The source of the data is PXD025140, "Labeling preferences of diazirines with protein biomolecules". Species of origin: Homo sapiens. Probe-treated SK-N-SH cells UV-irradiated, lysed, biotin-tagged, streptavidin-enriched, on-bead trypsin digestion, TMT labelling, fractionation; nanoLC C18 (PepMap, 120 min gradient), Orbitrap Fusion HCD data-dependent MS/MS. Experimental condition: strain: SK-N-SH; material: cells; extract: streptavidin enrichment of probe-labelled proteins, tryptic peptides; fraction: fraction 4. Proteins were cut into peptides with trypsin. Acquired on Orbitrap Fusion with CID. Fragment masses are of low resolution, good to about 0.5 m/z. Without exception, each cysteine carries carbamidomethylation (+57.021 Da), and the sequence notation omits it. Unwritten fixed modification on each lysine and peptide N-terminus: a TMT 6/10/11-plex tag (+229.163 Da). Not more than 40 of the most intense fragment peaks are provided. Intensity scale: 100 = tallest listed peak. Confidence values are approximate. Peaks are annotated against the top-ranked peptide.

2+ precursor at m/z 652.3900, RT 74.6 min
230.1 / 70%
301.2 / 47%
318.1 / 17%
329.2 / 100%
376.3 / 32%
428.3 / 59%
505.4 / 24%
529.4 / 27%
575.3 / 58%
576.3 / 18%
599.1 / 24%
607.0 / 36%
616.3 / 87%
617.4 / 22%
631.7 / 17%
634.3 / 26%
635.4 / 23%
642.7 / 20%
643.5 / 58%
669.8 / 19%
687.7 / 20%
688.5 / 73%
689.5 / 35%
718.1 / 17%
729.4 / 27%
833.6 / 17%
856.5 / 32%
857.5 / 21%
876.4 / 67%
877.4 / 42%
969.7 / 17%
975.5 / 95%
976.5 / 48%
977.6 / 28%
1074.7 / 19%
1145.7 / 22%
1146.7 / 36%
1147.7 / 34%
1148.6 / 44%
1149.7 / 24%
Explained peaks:
a1 301.2
y2-NH3 318.1
b1 329.2
b2 428.3
b3 575.3
b3 iso1 576.3
y5 616.3
y5 iso1 617.4
precursor-H2O²⁺ 643.5
b4 688.5
b4 iso1 689.5
y6 729.4
b6 856.5
b6 iso1 857.5
y7 876.4
y7 iso1 877.4
b7 969.7
y8 975.5
y8 iso1 976.5
First choice: VVFLPALCR
Confidence: very high, 99%
Modified residues: only the fixed ones | Calculated mass: 1302.7685 Da | Explained intensity: 61% | Bond coverage: 6 of 8 | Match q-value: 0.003 | Taxon: Homo sapiens | Precursor neutral mass: 1302.765 Da | Termini: one end was not made by the enzyme